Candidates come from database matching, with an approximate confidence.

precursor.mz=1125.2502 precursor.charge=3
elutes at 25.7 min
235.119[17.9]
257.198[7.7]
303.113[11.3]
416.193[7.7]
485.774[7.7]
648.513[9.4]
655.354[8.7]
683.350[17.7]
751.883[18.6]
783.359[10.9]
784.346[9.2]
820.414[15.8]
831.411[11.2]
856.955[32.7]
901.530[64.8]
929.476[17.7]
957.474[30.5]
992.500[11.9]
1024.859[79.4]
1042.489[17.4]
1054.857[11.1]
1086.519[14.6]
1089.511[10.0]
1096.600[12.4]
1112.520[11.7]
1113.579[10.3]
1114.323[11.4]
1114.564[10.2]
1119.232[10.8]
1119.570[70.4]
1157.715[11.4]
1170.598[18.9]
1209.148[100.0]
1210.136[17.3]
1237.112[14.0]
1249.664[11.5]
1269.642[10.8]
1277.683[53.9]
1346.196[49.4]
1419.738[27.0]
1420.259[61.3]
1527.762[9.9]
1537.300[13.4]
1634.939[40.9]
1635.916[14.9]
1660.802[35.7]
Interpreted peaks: 901.530 = y7, 1157.715 = y9 +KK, 1634.939 = y13, 1209.148 = y20++, 1277.683 = y21++ +H, 1346.196 = y22++ +H, 1419.738 = y23++ +F, 683.350 = b6, 820.414 = b7 +H, 957.474 = b8 +H, 1527.762 = b13, 1237.112 = b21++, 655.354 = a6, 929.476 = a8, 1119.232 = parent-H2O+++, 1119.570 = parent-NH3+++, 235.119 = int(PH), 257.198 = int(KK)
Proposed peptides: {"TSLPHFHHPETSRPDSNIYKKPPIYKQR": "fairly high"}
Calculated monoisotopic mass: 3372.7480 Da
Source protein: Dematin (DMTN, Q08495)
Protein's organism: Homo sapiens
Neutral mass: 3372.729 Da
Residues whose order the peaks leave open: T1-H5, P9-R13, P14-D15, S16-Y19, P22-R28

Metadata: The material is from Homo sapiens. Experimental condition: clinical group: rheumatoid arthritis; material: CD14+ monocytes; method: LC-MS/MS Q Exactive. The protease used was trypsin. How were the ions fragmented? By HCD.